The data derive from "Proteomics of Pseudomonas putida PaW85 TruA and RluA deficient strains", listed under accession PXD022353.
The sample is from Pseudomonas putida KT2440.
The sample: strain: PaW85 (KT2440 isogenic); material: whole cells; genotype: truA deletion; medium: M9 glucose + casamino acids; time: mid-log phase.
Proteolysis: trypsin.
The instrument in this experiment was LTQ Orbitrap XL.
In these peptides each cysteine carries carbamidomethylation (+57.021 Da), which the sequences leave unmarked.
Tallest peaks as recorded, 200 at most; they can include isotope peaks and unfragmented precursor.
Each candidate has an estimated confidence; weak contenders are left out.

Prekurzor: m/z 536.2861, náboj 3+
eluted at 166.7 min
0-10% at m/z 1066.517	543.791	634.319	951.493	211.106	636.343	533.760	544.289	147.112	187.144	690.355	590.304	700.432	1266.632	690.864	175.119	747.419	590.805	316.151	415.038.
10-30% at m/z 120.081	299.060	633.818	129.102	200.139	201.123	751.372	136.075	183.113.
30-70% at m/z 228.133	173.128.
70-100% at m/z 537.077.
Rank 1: LNISLDSLDADRFK
Assignment confidence: secure, 99%
Modifications: none
Chemical formula: C70H115N19O24
Theoretical neutral mass: 1605.8362 Da
Mass error: +0.1 ppm
Matched intensity: 59%
Backbone bonds with an ion: 8 of 13
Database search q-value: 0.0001
Protein: GTP 3',8-cyclase (moaA, Q88E69)
Location: 121-134
Measured neutral mass: 1605.836 Da
Residues the ladder does not order: L1-N2, S7-L8, A10-F13
Assigned peaks:
- 147.112: y1
- 636.343: y5
- 751.372: y6
- 951.493: y8
- 1066.517: y9
- 533.760: y9++
- 590.304: y10++
- 1266.632: y11
- 633.818: y11++
- 690.355: y12++
- 228.133: b2
- 129.102: y1-H2O
- 211.106: b2-NH3
- 200.139: a2
- 173.128: internal IS-CO
- 183.113: internal IS-H2O
- 201.123: internal IS
- 316.151: internal SLD
- 120.081: Imm-F
- 590.805: y10++ iso1
- 634.319: y11++ iso1